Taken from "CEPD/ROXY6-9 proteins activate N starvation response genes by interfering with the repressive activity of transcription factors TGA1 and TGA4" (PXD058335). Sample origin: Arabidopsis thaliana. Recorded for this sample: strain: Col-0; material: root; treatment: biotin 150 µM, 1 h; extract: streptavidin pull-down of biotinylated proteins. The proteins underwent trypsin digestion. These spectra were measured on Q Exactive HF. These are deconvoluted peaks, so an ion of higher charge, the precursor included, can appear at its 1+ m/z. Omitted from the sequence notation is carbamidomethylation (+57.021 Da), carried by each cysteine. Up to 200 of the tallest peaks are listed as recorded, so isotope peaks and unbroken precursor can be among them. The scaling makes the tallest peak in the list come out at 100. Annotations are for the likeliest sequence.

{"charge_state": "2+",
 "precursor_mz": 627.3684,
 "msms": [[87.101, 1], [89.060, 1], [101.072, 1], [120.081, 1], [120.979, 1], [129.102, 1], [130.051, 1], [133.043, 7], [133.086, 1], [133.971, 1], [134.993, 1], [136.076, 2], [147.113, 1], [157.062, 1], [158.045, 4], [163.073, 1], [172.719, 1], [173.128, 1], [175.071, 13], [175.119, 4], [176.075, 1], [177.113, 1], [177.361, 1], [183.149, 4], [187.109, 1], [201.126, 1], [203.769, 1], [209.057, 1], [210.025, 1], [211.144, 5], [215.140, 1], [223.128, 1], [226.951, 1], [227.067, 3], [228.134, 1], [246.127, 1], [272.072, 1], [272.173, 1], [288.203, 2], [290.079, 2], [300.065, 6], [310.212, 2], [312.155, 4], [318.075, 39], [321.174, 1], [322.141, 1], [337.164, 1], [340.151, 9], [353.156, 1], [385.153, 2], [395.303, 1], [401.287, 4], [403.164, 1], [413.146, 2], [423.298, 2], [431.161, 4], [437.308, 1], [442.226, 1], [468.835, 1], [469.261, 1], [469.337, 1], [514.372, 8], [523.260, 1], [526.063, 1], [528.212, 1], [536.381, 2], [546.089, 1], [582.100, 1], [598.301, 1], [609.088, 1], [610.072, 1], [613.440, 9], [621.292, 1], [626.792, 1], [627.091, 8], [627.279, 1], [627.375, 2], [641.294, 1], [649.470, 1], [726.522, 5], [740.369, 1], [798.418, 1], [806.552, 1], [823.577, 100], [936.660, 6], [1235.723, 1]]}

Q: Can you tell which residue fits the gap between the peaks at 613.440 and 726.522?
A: The peaks are 113.082 apart, matching leucine or isoleucine (L/I) with residue mass 113.084.

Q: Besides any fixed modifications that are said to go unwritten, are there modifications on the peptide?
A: Yes. Modification entry: formylation on the N-terminus.

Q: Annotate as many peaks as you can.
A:
| m/z | ion |
|---|---|
| 175.119 | y1 |
| 288.203 | y2 |
| 401.287 | y3 |
| 514.372 | y4 |
| 613.440 | y5 |
| 726.522 | y6 |
| 823.577 | y7 |
| 936.660 | y8 |
| 468.835 | y8^2 |
| 158.045 | b1 |
| 318.075 | b2 |
| 431.161 | b3 |
| 528.212 | b4 |
| 641.294 | b5 |
| 740.369 | b6 |
| 806.552 | y7-NH3 |
| 300.065 | b2-H2O |
| 413.146 | b3-H2O |
| 130.051 | a1 |
| 290.079 | a2 |
| 403.164 | a3 |
| 183.149 | internal LP-CO |
| 211.144 | internal LP |
| 310.212 | internal PLV |
| 423.298 | internal LPLV |
| 536.381 | internal PLVLI |
| 133.043 | imm(C(cam)) |

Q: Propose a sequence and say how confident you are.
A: [+27.9949]-ECLPLVLIIR
Confidence: high
Runners-up: none close

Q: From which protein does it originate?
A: Small ribosomal subunit protein eS4z (RPS4A, Q93VH9), residues 40 to 49 (other genes whose proteins hold it: 9).

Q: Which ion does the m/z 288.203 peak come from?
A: The ion y2 accounts for m/z 288.203: the last 2 residues (IR), charge 1+.

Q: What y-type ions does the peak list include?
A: y1, y2, y3, y4, y5, y6, y7 and y8.